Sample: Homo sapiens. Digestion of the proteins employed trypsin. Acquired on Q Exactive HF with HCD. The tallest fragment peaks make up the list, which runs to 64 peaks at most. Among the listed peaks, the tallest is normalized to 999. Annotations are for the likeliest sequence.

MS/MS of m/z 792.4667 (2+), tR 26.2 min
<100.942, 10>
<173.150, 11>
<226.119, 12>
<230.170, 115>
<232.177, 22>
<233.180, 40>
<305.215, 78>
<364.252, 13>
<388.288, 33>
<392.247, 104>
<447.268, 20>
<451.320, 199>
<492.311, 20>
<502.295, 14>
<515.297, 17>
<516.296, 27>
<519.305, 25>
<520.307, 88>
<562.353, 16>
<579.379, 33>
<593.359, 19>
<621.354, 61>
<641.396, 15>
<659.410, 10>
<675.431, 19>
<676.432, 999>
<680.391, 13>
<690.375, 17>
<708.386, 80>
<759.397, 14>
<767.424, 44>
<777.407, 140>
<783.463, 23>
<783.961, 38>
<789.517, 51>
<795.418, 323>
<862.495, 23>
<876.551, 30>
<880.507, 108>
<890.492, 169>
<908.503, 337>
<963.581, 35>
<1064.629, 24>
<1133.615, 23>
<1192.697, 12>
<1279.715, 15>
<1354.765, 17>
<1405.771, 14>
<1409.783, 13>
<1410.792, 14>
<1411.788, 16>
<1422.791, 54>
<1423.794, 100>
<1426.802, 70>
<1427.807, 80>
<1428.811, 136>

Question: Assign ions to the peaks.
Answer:
451.320,y1
579.379,y2
676.432,y3
789.517,y4
876.551,y5
963.581,y6
1064.629,y7
1192.697,y8
392.247,b1
520.307,b2
621.354,b3
708.386,b4
795.418,b5
908.503,b6
1133.615,b8
562.353,y2-NH3
659.410,y3-NH3
502.295,b2-H2O
690.375,b4-H2O
777.407,b5-H2O
890.492,b6-H2O
364.252,a1
492.311,a2
593.359,a3
680.391,a4
767.424,a5
880.507,a6
783.463,prec-H2O++
783.961,prec-NH3++
226.119,internal PQ
305.215,whole tag

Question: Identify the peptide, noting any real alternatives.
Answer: [+304.2071]-SQTSSIPQK[+304.2071]
Match confidence: 0.99